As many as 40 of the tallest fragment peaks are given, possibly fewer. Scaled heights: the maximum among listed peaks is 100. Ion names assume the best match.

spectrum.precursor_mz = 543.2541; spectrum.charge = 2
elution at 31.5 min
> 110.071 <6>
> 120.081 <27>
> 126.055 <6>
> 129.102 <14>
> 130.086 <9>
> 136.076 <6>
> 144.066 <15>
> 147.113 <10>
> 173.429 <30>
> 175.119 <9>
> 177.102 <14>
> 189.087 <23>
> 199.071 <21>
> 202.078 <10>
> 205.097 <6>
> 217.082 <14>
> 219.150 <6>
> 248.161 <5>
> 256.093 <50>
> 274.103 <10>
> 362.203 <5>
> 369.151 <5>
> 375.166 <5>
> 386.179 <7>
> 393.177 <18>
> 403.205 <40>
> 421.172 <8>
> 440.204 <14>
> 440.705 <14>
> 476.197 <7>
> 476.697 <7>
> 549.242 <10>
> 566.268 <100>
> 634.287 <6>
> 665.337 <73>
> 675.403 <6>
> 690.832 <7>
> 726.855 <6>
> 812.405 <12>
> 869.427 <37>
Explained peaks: 175.119 y1; 403.205 y4; 566.268 y5; 665.337 y6; 812.405 y7; 869.427 y8; 217.082 b2; 274.103 b3; 421.172 b4; 386.179 y4-NH3; 549.242 y5-NH3; 199.071 b2-H2O; 256.093 b3-H2O; 189.087 a2; 393.177 a4; 177.102 GF-CO internal; 205.097 GF internal; 120.081 imm F; 136.076 imm Y
Interpretation: DTGFVYGGNR, 99%
Modified residues: none
Formula: C47H68N14O16
Theoretical neutral mass: 1084.4938 Da
Mass error: -0.1 ppm
Share of listed intensity explained: 72%
Bond coverage: 6 of 9
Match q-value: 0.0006
Neutral mass: 1084.494 Da

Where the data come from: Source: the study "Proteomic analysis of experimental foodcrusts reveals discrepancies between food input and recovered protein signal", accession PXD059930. Proteolysis: trypsin. Instrument: Orbitrap Fusion (fragmentation by HCD).